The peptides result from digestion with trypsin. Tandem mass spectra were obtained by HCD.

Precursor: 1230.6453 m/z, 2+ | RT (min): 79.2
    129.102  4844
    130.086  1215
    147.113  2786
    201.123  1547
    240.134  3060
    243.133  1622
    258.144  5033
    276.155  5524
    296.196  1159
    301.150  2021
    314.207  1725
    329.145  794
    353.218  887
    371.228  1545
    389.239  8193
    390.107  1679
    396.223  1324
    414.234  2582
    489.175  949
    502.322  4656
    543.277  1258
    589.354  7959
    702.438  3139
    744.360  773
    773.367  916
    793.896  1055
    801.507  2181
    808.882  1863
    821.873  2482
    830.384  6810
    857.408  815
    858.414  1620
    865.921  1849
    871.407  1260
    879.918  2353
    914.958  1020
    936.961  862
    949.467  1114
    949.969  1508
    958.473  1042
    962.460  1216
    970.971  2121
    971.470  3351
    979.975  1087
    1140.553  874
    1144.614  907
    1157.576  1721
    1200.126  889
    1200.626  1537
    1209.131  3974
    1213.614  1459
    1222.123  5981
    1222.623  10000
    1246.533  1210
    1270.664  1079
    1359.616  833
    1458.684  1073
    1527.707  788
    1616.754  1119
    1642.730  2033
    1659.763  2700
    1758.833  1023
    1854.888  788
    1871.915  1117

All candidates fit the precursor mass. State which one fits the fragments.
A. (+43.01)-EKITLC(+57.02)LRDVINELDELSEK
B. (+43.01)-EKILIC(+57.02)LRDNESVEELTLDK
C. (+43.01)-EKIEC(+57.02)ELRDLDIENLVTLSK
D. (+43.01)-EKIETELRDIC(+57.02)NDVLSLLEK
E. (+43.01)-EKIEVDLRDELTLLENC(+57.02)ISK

Answer: D
Ion types: b and y; matched: 7 for A, 7 for B, 6 for C, 20 for D and 6 for E.

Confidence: near certain
Ions assigned:
m/z 129.102: y1-H2O
m/z 130.086: y1-NH3
m/z 147.113: y1
m/z 201.123: int LS
m/z 243.133: int IE
m/z 258.144: y2-H2O
m/z 276.155: y2
m/z 296.196: int LSL-H2O
m/z 301.150: b2
m/z 314.207: int LSL
m/z 329.145: int NDV
m/z 371.228: y3-H2O
m/z 389.239: y3
m/z 390.107: int C(+57.02)ND
m/z 396.223: b3-H2O
m/z 414.234: b3
m/z 489.175: int C(+57.02)NDV
m/z 502.322: y4
m/z 543.277: b4
m/z 589.354: y5
m/z 702.438: y6
m/z 773.367: b6
m/z 801.507: y7
m/z 821.873: b13-NH3(2+)
m/z 830.384: b13(2+)
m/z 871.407: b14-NH3(2+)
m/z 879.918: b14(2+)
m/z 970.971: b16-H2O(2+)
m/z 971.470: b16-NH3(2+)
m/z 979.975: b16(2+)
m/z 1140.553: b9-NH3
m/z 1144.614: y19(2+)
m/z 1157.576: b9
m/z 1222.123: parent-NH3(2+)
m/z 1222.623: parent-NH3(2+) isotope
m/z 1270.664: b10
m/z 1527.707: b12-NH3
m/z 1642.730: b13-NH3
m/z 1659.763: b13
m/z 1758.833: b14
m/z 1854.888: b15-NH3
m/z 1871.915: b15